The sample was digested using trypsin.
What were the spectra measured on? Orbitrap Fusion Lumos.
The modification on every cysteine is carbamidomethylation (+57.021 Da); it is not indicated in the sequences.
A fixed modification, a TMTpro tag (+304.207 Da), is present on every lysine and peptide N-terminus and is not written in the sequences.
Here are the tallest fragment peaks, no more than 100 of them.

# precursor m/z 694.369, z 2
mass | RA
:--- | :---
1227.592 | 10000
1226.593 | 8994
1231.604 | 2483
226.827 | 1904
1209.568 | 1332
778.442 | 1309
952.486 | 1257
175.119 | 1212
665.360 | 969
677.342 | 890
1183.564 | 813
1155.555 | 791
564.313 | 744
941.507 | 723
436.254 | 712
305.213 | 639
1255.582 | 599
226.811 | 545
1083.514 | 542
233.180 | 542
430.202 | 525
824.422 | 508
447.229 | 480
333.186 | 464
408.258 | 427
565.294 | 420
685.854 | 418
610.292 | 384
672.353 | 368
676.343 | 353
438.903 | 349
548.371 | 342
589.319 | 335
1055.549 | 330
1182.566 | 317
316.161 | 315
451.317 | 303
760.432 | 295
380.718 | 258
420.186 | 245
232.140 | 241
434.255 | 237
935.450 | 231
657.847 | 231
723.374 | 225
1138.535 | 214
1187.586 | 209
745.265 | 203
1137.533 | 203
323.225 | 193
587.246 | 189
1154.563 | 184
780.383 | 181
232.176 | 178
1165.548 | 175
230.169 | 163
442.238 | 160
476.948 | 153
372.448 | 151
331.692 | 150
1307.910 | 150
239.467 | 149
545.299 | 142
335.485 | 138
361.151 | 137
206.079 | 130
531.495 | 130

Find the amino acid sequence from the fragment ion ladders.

Since the precursor at m/z 694.369 has charge 2+, its neutral mass is 1386.723 Da.

The y series goes from the C-terminus, and its starting value is water plus a proton (19.018):
y1 175.119: +156.101 = R
y2 232.140: +57.021 = G
y3 333.186: +101.046 = T
y4 447.229: +114.043 = N
y5 610.292: +163.063 = Y
y6 723.374: +113.082 = L/I
y7 824.422: +101.048 = T
y8 952.486: +128.064 = Q
From the final y ion to the whole peptide (MH+): 435.24 = M with the terminal +304.21

b ions in order from the N-terminus, measured from a proton (1.007):
b1 436.254: +435.247 = M with the terminal +304.21
b2 564.313: +128.059 = Q
b3 665.360: +101.047 = T
b4 778.442: +113.082 = L/I
b5 941.507: +163.065 = Y
b6 1055.549: +114.042 = N
What is left from the last b ion to MH+ less water: 314.17 = unidentified residues

Matched peptide: MQTLYNTGR. Calculated mass: 1386.725 Da. The ladders do not distinguish L from I.

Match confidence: high, 99%
Peaks accounted for:
- 175.119: y1
- 232.140: y2
- 305.213: cleaved tag
- 316.161: y3-NH3
- 333.186: y3
- 408.258: a1
- 430.202: y4-NH3
- 436.254: b1
- 447.229: y4
- 564.313: b2
- 610.292: y5
- 665.360: b3
- 685.854: precursor-NH3(2+)
- 723.374: y6
- 760.432: b4-H2O
- 778.442: b4
- 824.422: y7
- 935.450: y8-NH3
- 941.507: b5
- 952.486: y8
- 1055.549: b6